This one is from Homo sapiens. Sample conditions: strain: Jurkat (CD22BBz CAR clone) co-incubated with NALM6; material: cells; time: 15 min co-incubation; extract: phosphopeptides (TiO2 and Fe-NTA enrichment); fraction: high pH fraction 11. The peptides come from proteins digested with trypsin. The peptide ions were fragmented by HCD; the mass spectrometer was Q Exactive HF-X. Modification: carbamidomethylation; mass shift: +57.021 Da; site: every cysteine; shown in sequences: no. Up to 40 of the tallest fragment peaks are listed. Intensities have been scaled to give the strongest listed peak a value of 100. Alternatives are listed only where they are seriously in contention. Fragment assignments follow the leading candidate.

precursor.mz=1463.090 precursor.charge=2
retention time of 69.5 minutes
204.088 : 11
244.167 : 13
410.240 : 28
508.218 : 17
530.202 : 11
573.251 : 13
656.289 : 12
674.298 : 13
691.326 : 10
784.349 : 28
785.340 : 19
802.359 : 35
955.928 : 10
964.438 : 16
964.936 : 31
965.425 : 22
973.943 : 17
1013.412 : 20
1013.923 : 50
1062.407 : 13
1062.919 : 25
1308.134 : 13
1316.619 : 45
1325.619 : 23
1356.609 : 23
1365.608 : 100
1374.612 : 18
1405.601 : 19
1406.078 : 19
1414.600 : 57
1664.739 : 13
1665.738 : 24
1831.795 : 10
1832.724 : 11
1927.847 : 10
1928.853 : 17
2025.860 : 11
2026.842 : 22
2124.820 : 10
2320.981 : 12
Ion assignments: -
What it could be: no peptide assigned
Measured neutral mass: 2924.165 Da